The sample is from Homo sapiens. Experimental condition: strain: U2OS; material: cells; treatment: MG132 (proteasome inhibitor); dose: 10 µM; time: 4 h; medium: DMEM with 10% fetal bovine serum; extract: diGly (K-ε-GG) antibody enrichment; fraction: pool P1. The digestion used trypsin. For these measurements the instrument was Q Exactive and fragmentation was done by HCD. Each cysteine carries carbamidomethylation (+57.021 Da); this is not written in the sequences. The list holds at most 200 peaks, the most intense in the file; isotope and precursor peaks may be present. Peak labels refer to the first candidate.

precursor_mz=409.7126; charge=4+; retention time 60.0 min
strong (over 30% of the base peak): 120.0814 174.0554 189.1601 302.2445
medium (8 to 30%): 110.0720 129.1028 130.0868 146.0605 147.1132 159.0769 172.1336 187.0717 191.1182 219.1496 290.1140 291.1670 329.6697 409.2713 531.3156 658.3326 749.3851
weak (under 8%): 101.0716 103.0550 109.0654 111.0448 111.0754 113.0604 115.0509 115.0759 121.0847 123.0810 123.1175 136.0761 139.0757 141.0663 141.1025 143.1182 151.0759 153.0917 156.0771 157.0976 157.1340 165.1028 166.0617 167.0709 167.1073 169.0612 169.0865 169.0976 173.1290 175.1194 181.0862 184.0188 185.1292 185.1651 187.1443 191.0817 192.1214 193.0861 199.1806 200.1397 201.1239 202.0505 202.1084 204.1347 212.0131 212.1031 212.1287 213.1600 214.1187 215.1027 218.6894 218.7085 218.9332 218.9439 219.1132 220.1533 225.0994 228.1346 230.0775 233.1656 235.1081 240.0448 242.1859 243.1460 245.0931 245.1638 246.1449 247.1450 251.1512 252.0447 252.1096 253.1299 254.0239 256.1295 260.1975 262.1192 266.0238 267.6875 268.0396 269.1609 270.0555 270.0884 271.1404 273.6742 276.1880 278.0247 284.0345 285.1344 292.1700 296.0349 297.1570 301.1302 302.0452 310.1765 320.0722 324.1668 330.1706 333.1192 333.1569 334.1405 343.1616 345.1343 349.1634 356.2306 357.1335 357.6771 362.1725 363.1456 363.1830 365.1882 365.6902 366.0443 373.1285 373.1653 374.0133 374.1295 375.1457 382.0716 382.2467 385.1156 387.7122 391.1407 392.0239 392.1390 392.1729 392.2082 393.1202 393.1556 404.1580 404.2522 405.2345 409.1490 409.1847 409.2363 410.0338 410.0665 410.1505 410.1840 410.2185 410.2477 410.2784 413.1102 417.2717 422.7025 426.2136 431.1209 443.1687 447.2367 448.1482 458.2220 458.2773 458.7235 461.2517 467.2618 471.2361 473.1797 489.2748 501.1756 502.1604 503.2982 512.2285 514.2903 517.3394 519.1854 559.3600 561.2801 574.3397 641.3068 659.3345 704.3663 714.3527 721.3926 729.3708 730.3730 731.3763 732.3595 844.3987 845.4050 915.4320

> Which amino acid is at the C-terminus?
K, that is, lysine.

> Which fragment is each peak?
147.11 y(1) +K | 310.18 y(2) +Y | 447.24 y(3) +H | 561.28 y(4) +N | 658.33 y(5) +P | 329.67 y(5)(2+) | 729.37 y(6) +A | 365.19 y(6)(2+) | 844.40 y(7) +D | 422.70 y(7)(2+) | 915.43 y(8) +A | 458.22 y(8)(2+) | 356.23 b(2) +LK[+114.0429] | 503.30 b(3) +F | 574.34 b(4) +A | 129.10 y(1)-H2O | 130.09 y(1)-NH3 | 641.31 y(5)-NH3 | 243.15 b(3)-H2O(2+) | 334.14 internal FAD | 349.16 internal PNH | 461.25 internal K[+114.0429]FA | 512.23 internal PNHY | 110.07 imm H | 120.08 imm F | 136.08 imm Y | 111.08 imm H isotope | 121.08 imm F isotope | 330.17 y(5)(2+) isotope | 365.69 y(6)(2+) isotope | 458.72 y(8)(2+) isotope | 659.33 y(5) isotope | 730.37 y(6) isotope | 845.41 y(7) isotope

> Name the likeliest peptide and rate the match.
{"LK[+114.0429]FAFADAPNHYK": "very strong, 99%"}